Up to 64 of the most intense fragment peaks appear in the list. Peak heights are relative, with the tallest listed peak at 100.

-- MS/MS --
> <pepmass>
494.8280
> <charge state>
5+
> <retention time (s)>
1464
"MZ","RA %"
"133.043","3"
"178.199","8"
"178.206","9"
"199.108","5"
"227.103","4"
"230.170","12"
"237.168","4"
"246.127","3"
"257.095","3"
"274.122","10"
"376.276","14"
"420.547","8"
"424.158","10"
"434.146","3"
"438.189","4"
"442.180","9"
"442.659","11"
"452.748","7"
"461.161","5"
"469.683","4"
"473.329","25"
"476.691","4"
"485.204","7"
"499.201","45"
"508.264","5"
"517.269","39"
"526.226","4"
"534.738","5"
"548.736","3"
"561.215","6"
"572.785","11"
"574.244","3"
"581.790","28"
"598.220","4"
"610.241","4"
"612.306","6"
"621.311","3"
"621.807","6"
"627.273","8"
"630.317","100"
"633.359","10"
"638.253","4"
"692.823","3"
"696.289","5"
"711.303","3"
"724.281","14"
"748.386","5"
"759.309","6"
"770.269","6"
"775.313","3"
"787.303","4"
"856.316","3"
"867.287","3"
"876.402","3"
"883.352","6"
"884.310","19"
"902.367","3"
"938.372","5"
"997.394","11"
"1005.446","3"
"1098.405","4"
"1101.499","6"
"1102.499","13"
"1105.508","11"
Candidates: {"IC[Carbamidomethyl]YHHGDNVDPEERDC[Carbamidomethyl]PK[TMT6plex]": "secure"}
Modified residues: carbamidomethylation on C2, carbamidomethylation on C16 and a TMT 6/10/11-plex tag on K18
Chemical formula: C100[13C]4H157N30[15N]O35S2
Backbone bonds with an ion: 14 of 17
Protein: Peroxisomal sarcosine oxidase (Pipox, Q9D826)
Location: 270-287
Protein's organism: Mus musculus
Neutral mass: 2469.104 Da
Identified fragments:
376.276,y1
473.329,y2
237.168,y2++
633.359,y3
748.386,y4
452.748,y5++
517.269,y6++
581.790,y7++
630.317,y8++
420.547,y8+++
274.122,b2
574.244,b4
711.303,b5
883.352,b7
442.180,b7++
997.394,b8
499.201,b8++
548.736,b9++
508.264,y6-H2O++
572.785,y7-H2O++
621.311,y8-H2O++
621.807,y8-NH3++
246.127,a2
199.108,PE-CO internal
227.103,PE internal
424.158,HGDN internal
438.189,YHH internal
461.161,C[Carbamidomethyl]YH internal
598.220,C[Carbamidomethyl]YHH internal
627.273,PEERD internal
787.303,PEERDC[Carbamidomethyl] internal
133.043,immonium C(cam)
230.170,cleaved tag

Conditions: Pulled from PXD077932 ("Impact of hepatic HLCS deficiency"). This sample is of Mus musculus origin. The sample: run type: fraction series; material: liver; genotype: Hlcs floxed; time: 24 h fasted; tmt mix: eGFP-injected control and iCre-injected Hlcs liver knockout; fraction: 13. The digestion used trypsin. Setup: Orbitrap Fusion Lumos, HCD.